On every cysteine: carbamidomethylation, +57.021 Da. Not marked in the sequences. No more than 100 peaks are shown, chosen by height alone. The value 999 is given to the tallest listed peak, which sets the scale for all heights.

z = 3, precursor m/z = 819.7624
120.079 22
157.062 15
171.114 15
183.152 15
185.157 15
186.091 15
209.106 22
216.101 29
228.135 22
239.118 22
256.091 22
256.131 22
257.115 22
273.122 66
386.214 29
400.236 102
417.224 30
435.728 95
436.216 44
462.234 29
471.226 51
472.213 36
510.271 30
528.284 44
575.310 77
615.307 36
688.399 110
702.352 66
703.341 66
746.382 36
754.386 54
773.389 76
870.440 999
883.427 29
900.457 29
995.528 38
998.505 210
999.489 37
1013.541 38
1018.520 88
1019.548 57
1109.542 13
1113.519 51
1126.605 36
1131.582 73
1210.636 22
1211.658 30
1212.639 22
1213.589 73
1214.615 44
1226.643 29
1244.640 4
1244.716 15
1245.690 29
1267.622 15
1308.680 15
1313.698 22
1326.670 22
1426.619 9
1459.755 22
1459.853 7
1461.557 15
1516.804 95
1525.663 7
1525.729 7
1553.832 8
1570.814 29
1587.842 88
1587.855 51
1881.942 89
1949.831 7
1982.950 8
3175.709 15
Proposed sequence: FLNSLLTNDLLSQGAPASSQPQR
Confidence: near certain, 99%
PTMs: none
Molecular formula: C106H173N31O36
Calculated mass: 2456.2660 Da
Mass error: -0.2 ppm
Intensity explained: 63%
Bond coverage: 13 of 22
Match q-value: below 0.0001
Fragment ions: imm. F 120.079, int. LN 228.135, y(4)-NH3^2 256.131, y(3) 400.236, y(8)^2 435.728, b(4) 462.234, y(4) 528.284, b(5) 575.310, b(6) 688.399, y(6) 702.352, y(7) 773.389, y(8) 870.440, y(10) 998.505, b(9) 1018.520, y(11)-NH3 1109.542, b(10) 1131.582, y(12) 1213.589, y(13)-H2O 1308.680, b(12)-H2O 1313.698, y(13) 1326.670, b(13) 1459.755, b(14) 1516.804, b(15)-NH3 1570.814, b(15) 1587.842

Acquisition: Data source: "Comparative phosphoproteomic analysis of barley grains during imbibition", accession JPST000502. The study asks how after-ripening, which reduces grain dormancy, changes phosphosignaling in barley embryos during water imbibition. Freshly harvested and after-ripened half-grains were imbibed for 0, 1, 3 and 10 h, and the phosphoproteomes of the dissected embryos were compared. Experimental condition: organism: Hordeum vulgare; strain: Golden Promise; material: embryo; extract: phosphopeptide enrichment (HAMMOC, titania). Proteins were subjected to digestion with trypsin. The mass spectrometer used for acquisition was TripleTOF 5600.